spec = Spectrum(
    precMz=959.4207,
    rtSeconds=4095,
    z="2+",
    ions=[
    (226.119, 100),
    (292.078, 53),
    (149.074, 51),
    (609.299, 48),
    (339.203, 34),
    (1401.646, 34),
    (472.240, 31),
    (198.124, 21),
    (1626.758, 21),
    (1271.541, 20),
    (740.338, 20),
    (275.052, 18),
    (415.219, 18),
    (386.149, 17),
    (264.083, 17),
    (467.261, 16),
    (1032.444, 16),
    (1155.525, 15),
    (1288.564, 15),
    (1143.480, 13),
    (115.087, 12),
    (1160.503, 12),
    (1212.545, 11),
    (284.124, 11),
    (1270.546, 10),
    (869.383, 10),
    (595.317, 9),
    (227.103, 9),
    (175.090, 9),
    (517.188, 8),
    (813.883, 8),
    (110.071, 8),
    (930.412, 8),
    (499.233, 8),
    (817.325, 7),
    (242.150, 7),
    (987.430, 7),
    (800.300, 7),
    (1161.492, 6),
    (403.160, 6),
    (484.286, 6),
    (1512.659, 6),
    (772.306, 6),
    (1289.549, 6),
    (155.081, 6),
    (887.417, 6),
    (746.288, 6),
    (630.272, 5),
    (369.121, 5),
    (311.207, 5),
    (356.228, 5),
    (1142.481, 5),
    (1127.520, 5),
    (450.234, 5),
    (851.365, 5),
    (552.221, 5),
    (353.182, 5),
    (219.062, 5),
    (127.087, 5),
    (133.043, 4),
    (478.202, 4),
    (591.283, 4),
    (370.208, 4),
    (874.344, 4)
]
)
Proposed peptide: MC(+57.02)PQLQQYEMHGPEGL
Posterior probability: 0.99
Mods: carbamidomethylation on C2 | Molecular formula: C81H124N22O26S3 | Calculated mass: 1916.8219 Da | Explained intensity: 72% | From protein: Alpha-2-macroglobulin (A2M, P01023) | Organism: Homo sapiens | Neutral mass: 1916.827 Da | Order not fixed by the main ion series: M1-C2, P3-Q4, P13-L16
Assignments:
ion	m/z
H immonium	110.071
int GP-CO	127.087
C(cam) immonium	133.043
int GP	155.081
int PQ-CO	198.124
int PQ	226.119
int PE	227.103
int QL	242.150
a2	264.083
int GPE	284.124
b2	292.078
int PQL	339.203
int QLQ	370.208
int C(+57.02)PQ	386.149
y4	415.219
int PQLQ	467.261
y5	472.240
int C(+57.02)PQL	499.233
b4	517.188
y6-H2O	591.283
int PQLQQ	595.317
y6	609.299
b5	630.272
y7	740.338
y14^2	813.883
y8-H2O	851.365
y8	869.383
y9	1032.444
y10-NH3	1143.480
y10	1160.503
y11-H2O	1270.546
y11-NH3	1271.541
y11	1288.564
y12	1401.646
y14	1626.758

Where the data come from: Species of origin: Homo sapiens. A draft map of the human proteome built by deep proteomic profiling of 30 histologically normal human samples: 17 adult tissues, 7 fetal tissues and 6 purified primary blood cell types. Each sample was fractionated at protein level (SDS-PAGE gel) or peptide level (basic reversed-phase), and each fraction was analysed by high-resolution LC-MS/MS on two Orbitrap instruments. Experimental condition: clinical group: histologically normal; time: adult; material: gallbladder; extract: basic reversed-phase peptide fractionation; method: basic reversed-phase fractionation, LTQ Orbitrap Elite; fraction: 08. Fragmentation by HCD.